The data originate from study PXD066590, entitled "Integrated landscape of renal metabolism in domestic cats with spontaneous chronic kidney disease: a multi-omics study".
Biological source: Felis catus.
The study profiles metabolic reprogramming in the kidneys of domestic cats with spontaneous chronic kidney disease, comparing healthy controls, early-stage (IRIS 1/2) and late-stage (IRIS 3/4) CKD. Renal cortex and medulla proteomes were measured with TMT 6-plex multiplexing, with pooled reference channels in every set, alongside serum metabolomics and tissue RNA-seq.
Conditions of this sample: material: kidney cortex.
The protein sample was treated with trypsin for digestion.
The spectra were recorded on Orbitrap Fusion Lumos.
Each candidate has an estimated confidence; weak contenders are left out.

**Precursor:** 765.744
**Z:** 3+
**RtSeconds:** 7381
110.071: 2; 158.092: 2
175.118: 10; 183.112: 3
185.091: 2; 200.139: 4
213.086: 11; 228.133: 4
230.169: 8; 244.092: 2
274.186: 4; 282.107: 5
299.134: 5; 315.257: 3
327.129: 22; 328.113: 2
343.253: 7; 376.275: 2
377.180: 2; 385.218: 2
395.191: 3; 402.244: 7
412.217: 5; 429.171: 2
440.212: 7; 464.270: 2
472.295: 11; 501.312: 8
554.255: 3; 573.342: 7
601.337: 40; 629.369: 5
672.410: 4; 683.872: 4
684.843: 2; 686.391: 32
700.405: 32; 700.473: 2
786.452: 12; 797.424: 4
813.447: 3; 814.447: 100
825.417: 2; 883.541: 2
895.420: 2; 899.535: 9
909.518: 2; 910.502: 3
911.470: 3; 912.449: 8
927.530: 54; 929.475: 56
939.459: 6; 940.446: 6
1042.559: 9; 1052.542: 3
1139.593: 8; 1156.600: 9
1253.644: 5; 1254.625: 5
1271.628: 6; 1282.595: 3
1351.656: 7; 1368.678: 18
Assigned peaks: 158.092 y1-NH3 | 175.118 y1 | 185.091 internal PD-CO | 200.139 internal NL-CO | 213.086 internal PD | 228.133 internal NL | 230.169 cleaved tag | 244.092 internal NE | 274.186 y2 | 315.257 a1 | 327.129 internal PDN | 343.253 b1 | 385.218 y3-NH3 | 402.244 y3 | 429.171 internal NEGQ | 440.212 internal NLPD | 472.295 b2 | 501.312 y4 | 554.255 internal PDNIN | 573.342 a3 | 601.337 b3 | 629.369 y5 | 672.410 a4 | 684.843 y12(2+) | 686.391 y6 | 700.405 b4 | 786.452 a5 | 797.424 b5-NH3 | 814.447 b5 | 899.535 a6 | 909.518 b6-H2O | 910.502 b6-NH3 | 911.470 y8-H2O | 927.530 b6 | 929.475 y8 | 1042.559 y9 | 1156.600 y10 | 1253.644 b9 | 1271.628 y11 | 1351.656 y12-NH3 | 1368.678 y12
Rank 1: [+229.1629]-IEEVNLPDNINEGQVQVR [99%]
Mods: a TMT 6/10/11-plex tag on the N-terminus
Explained intensity: 86%
Bond coverage: 16 of 17
Source protein: Prostaglandin reductase 2 (PTGR2, A0ABI8A830)